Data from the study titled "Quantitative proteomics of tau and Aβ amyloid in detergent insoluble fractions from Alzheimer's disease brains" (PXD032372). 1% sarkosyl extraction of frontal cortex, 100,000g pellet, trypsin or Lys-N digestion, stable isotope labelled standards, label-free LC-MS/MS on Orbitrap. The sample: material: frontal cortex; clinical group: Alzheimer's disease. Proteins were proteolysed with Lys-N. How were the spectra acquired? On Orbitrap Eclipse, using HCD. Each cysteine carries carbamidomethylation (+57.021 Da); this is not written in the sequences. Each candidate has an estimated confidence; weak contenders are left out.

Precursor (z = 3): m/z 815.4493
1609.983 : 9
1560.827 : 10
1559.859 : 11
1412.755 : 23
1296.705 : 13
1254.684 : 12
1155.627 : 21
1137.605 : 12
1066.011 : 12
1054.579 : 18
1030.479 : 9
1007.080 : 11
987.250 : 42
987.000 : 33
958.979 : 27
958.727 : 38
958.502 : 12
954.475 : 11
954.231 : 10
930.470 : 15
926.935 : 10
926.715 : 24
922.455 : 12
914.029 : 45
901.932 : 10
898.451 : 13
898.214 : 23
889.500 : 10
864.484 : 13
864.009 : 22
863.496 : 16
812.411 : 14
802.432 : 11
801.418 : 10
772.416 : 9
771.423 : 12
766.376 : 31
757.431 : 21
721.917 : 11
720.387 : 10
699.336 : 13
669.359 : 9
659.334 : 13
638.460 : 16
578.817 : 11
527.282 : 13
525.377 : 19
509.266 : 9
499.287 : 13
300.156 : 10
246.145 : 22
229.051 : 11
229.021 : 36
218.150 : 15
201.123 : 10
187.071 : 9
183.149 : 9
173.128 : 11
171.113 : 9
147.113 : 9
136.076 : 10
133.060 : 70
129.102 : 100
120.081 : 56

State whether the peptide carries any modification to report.
No modification to report.

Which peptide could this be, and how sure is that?
KLIAVIGDEDTVTGFLLGGIGELN
Match confidence: secure
Next best: n/a

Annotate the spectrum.
120.08  F immonium
133.06  y1
246.15  y2
300.16  int(IGE)
525.38  b5
527.28  y5-18
638.46  b6
659.33  y7
669.36  b13-18(2+)
771.42  b15-18(2+)
772.42  y8
1007.08  b20(2+)
1054.58  b10
1137.61  b11-18
1155.63  b11
1254.68  b12
1412.76  b14
1559.86  b15

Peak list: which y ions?
y1, y2, y7 and y8.